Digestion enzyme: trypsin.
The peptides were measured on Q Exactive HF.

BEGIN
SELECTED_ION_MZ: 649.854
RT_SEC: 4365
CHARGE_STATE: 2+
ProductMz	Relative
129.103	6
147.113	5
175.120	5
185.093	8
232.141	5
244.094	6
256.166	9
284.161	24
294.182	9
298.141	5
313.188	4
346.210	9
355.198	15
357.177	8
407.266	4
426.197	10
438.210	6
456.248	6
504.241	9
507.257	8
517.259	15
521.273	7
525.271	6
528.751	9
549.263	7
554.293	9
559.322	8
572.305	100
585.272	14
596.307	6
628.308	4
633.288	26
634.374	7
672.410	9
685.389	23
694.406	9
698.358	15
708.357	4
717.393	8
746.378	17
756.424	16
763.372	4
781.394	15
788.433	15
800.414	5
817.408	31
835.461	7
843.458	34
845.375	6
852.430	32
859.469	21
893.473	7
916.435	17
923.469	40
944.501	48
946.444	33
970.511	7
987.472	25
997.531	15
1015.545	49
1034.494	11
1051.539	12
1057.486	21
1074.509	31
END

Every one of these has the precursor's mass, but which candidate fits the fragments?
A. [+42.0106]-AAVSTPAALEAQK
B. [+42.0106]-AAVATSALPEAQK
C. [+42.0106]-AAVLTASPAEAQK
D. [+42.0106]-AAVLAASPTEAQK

B, [+42.0106]-AAVATSALPEAQK. The number of matched b and y ions is 5 for A, 12 for B, 5 for C and 5 for D.

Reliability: 0.99
Assigned peaks:
129.103: y1-H2O
147.113: y1
185.093: b2
256.166: a3
284.161: b3
298.141: internal-PEA
346.210: y3
355.198: b4
426.197: internal-PEAQ
456.248: b5
525.271: b6-H2O
554.293: y5-H2O
572.305: y5
596.307: b7-H2O
685.389: y6
756.424: y7
843.458: y8
944.501: y9
997.531: y10-H2O
1015.545: y10